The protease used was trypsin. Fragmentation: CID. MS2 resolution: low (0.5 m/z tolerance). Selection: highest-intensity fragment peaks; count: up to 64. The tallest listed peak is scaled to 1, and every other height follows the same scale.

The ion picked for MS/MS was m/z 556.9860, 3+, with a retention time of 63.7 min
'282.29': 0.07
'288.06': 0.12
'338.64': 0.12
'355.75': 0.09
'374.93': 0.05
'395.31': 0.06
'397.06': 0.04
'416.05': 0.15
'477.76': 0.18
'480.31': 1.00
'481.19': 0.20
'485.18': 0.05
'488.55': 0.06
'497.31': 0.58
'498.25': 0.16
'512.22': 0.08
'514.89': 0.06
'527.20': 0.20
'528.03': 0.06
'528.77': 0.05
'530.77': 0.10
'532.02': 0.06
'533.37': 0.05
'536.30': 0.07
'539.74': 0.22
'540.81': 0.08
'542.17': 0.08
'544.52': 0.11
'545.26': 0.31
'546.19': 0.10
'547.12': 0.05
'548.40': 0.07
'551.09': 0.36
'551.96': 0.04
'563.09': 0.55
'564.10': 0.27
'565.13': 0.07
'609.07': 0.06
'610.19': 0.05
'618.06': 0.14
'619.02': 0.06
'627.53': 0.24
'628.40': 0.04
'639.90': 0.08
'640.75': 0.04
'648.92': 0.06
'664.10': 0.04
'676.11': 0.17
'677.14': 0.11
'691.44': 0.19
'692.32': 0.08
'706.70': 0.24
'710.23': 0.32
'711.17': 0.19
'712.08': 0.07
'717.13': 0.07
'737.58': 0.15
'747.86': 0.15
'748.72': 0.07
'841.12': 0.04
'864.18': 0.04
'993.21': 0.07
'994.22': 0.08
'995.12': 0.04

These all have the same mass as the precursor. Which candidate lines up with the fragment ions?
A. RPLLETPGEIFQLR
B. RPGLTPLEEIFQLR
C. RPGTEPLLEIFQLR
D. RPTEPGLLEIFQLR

Final answer: A, RPLLETPGEIFQLR.

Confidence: confident, 99%
Peak identities:
288.06	y_2
338.64	y_5++
355.75	b_6++
416.05	y_3
480.31	y_8++
497.31	b_9++
530.77	y_9++
551.09	precursor-H2O+++
563.09	y_4
564.10	y_4 13C
609.07	b_5
627.53	b_11++
676.11	y_5
691.44	b_12++
710.23	b_6
711.17	b_6 13C
747.86	b_13++ or y_13-H2O++
864.18	b_8